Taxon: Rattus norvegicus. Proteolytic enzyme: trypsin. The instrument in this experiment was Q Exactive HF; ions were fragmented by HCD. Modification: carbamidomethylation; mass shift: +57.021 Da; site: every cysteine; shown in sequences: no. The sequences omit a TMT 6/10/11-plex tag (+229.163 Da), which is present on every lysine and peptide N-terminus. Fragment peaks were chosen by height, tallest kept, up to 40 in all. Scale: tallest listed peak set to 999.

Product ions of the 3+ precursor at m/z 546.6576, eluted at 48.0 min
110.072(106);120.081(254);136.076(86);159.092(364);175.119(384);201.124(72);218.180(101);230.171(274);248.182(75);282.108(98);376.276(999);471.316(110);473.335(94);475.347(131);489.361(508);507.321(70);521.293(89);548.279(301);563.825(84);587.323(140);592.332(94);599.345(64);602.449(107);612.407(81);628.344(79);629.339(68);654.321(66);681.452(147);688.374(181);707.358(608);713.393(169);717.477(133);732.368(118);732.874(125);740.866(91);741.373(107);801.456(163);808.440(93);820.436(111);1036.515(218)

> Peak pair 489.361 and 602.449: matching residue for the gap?
The peaks are 113.088 apart, matching leucine or isoleucine (L/I) with residue mass 113.084.

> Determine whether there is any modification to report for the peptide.
Modifications to report: none.

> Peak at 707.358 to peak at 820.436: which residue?
They sit 113.078 apart, and that matches leucine or isoleucine (L/I) (residue mass 113.084).

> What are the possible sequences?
{"YQADITDLLK": "high"}

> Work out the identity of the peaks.
imm(Y) 136.08 | intact tag 230.17 | y1 376.28 | y2 489.36 | b2 521.29 | b3 592.33 | y3 602.45 | b4 707.36 | y4 717.48 | b5 820.44 | b7 1036.52
Probable second peptide in the scan: LEDTLWAGLTDQHVK (4+), giving y2 475.35 | b3 587.32 | y3 612.41 | b4 688.37 | b5 801.46